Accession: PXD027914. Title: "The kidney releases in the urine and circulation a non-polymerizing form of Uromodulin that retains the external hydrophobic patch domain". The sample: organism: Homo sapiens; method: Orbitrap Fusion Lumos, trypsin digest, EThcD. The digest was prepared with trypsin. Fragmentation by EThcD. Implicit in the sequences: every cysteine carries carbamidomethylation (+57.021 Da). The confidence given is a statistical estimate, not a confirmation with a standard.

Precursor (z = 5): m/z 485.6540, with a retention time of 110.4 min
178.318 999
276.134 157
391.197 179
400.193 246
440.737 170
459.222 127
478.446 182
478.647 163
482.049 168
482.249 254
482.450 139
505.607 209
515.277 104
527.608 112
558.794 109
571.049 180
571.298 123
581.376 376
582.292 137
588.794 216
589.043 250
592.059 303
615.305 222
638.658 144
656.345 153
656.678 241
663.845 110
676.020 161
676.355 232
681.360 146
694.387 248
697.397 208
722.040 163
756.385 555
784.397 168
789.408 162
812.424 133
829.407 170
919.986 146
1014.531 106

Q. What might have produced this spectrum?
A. GSTHLALDDIRESIAELQHYR, 99%

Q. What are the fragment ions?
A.
- 400.193: c4
- 459.222: z3
- 482.049: precursor-H2O^5
- 482.249: precursor-NH3^5
- 482.450: precursor-NH3^5 13C
- 505.607: y12+++
- 515.277: y8++
- 558.794: y9++
- 582.292: y14+++
- 615.305: z10++
- 656.345: c18+++
- 656.678: c18+++ 13C
- 676.020: z17+++
- 676.355: z17+++ 13C
- 681.360: y17+++
- 697.397: c7
- 756.385: c20+++
- 784.397: z20+++
- 812.424: c8
- 829.407: z6
- 919.986: c17++
- 1014.531: z8+H

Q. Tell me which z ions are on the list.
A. z3, z6, z10, z17 and z20.

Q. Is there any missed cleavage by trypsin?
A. 1, namely after R11.